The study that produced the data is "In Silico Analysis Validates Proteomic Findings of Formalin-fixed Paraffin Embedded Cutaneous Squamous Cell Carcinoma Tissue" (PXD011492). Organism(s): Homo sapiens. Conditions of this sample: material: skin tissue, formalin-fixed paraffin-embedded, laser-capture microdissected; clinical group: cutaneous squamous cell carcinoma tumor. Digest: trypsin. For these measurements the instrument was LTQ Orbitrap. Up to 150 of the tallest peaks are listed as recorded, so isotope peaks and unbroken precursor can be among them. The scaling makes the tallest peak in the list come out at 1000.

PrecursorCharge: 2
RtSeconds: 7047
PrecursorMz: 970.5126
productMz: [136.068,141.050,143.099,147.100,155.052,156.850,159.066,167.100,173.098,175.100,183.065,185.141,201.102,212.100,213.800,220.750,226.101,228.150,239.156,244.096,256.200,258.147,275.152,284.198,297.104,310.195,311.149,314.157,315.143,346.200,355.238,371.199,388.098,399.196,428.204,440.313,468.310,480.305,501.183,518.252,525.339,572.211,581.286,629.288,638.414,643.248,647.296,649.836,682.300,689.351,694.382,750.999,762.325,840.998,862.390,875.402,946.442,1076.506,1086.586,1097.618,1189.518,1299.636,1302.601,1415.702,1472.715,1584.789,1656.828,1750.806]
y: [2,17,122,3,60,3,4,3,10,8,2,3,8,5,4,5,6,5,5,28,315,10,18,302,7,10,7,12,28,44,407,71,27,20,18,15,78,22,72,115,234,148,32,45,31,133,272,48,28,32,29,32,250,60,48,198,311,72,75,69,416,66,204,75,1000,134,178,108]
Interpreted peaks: 346.200 is y3 +AQK | 518.252 is y5 +GD | 647.296 is y6 +E | 762.325 is y7 +D | 875.402 is y8 +L | 946.442 is y9 +A | 1189.518 is y11 +NE | 1302.601 is y12 +I | 1415.702 is y13 +L | 1472.715 is y14 +G | 1656.828 is y16 +AI | 284.198 is b2 +(cam)-IL | 355.238 is b3 +A | 468.310 is b4 +I | 525.339 is b5 +G | 638.414 is b6 +L | 258.147 is y2-NH3 | 629.288 is y6-H2O | 256.200 is a2
Best hit: (cam)-ILAIGLINEALDEGDAQK, 0.70
Precursor neutral mass: 1939.011 Da